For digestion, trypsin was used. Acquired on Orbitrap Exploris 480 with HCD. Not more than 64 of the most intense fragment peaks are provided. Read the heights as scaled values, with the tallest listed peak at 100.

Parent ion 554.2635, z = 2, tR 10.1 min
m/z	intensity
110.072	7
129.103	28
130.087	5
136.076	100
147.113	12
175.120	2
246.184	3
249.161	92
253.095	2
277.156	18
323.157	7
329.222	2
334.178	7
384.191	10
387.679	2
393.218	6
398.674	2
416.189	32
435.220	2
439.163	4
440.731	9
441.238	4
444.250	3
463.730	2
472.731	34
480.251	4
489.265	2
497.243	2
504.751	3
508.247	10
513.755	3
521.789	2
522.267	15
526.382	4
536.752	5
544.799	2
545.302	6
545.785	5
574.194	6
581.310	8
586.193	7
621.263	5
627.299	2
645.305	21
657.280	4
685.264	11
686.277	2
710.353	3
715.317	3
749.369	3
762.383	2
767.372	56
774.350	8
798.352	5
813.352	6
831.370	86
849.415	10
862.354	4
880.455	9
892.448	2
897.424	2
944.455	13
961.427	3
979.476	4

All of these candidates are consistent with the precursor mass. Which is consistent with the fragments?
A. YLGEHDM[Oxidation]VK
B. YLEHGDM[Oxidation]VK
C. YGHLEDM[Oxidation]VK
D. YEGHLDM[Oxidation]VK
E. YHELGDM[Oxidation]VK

Option A. b and y ions that find a matching peak: 17 for A, 12 for B, 9 for C, 9 for D and 9 for E.

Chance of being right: 0.99
Identified fragments: 110.07 is imm H, 129.10 is y_1-H2O, 130.09 is y_1-NH3, 136.08 is imm Y, 147.11 is y_1, 246.18 is y_2, 249.16 is a_2, 253.10 is int(HD), 277.16 is b_2, 323.16 is y_5++, 329.22 is y_3-CH4SO, 334.18 is b_3, 384.19 is y_7-CH4SO++, 387.68 is y_6++, 393.22 is y_3, 416.19 is y_7++, 439.16 is int(GEHD), 440.73 is y_8-CH4SO++, 444.25 is y_4-CH4SO, 463.73 is y_8-H2O++, 472.73 is y_8++, 508.25 is y_4, 522.27 is prec-CH4SO++, 581.31 is y_5-CH4SO, 627.30 is y_5-H2O, 645.31 is y_5, 710.35 is y_6-CH4SO, 715.32 is b_6, 767.37 is y_7-CH4SO, 774.35 is y_6, 798.35 is b_7-CH4SO, 813.35 is y_7-H2O, 831.37 is y_7, 862.35 is b_7, 880.46 is y_8-CH4SO, 944.46 is y_8, 961.43 is b_8